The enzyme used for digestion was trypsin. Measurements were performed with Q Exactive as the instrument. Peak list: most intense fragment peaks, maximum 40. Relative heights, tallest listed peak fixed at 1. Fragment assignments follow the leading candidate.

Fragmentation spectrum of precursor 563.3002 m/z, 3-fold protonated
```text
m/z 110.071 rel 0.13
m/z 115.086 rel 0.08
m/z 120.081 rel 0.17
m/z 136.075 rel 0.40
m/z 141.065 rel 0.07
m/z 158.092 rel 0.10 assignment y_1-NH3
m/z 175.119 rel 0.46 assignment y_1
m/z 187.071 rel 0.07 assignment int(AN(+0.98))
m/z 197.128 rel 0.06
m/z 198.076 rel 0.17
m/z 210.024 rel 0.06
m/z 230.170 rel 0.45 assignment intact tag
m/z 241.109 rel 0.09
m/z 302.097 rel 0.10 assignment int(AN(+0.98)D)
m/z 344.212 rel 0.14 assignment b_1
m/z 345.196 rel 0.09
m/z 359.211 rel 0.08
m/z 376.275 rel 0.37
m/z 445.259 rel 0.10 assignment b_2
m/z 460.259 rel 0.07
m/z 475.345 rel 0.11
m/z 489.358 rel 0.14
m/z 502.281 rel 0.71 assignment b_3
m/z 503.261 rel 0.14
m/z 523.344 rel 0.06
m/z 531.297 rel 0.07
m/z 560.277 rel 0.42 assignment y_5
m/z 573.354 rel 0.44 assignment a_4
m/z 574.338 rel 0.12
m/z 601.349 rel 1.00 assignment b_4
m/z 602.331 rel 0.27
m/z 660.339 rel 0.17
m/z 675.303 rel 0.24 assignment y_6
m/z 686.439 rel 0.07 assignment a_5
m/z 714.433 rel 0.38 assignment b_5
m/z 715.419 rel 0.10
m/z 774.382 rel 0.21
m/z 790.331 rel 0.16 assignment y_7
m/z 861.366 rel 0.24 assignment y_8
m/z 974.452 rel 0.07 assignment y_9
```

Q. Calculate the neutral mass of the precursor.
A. Applying (m/z − 1.00728) × 3 yields 1686.879 Da.

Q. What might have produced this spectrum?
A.
* (+229.16)-NTGVILAN(+0.98)DANAER 99%

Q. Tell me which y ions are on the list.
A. y1, y5, y6, y7, y8 and y9.